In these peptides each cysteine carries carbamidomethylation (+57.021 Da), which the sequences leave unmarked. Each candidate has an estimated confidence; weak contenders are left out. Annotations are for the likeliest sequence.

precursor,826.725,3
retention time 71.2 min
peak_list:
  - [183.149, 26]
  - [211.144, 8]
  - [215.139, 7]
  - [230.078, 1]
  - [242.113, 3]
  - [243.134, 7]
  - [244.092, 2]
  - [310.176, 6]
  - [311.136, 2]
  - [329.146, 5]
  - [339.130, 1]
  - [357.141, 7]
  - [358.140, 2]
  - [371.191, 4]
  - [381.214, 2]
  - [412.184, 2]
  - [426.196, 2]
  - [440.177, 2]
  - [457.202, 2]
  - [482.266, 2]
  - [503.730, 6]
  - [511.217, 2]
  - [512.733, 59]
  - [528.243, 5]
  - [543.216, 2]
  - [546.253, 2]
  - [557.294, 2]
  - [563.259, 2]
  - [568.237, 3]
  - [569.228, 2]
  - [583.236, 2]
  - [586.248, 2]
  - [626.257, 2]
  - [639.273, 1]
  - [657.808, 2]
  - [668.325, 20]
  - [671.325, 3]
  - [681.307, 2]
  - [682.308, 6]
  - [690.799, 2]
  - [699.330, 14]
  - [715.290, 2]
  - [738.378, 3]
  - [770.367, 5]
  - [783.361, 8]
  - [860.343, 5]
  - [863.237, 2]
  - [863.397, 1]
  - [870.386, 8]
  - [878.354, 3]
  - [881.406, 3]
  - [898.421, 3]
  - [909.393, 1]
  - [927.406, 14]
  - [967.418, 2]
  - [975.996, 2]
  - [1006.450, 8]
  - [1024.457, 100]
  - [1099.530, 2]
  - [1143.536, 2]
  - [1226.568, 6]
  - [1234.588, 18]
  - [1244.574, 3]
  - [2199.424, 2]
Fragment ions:
y2 +YK 310.176
y3 +A 381.214
y4 +T 482.266
y6 +GE 668.325
y8 +SN(deam) 870.386
y9 +G 927.406
y10 +P 1024.457
y10++ 512.733
y12 +PI 1234.588
b2 +IE 243.134
b3 +Q 371.191
b6 +DNV 699.330
b7 +A 770.367
b8 +Q 898.421
b11 +STG 1143.536
b12 +T 1244.574
y9-H2O 909.393
y10-H2O 1006.450
y10-H2O++ 503.730
b5-NH3 583.236
b6-NH3 682.308
b8-NH3 881.406
b12-H2O 1226.568
a2 215.139
int PI-CO 183.149
int PI 211.144
int DN 230.078
int PGS 242.113
int QD 244.092
int DNV 329.146
int PGSN(deam) 357.141
int QDNV 457.202
Candidate: IEQDNVAQSTGTPIPGSN(deam)GETAYK
Confidence: 99%
Alternative assignments: none
Formula: C104H164N28O42 | Matched intensity: 83% | Bonds covered: 14 of 23 | Protein's organism: Escherichia coli | Measured neutral mass: 2477.153 Da | Order not shown by the fragments: I1-E2, D4-V6, S9-G11, P13-I14, S17-N18, G19-E20, Y23-K24

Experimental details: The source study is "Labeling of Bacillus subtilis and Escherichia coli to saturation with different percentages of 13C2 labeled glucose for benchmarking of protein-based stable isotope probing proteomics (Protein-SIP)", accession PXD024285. The study's record names Escherichia coli and Bacillus subtilis subsp. subtilis 6051-HGW. The sample: strain: K12; material: cells; medium: M9 minimal medium with glucose; treatment: glucose-2-13C labeling; dose: 0% 13C2 glucose (natural abundance). enzyme=trypsin. Instrument: Q Exactive Plus, HCD.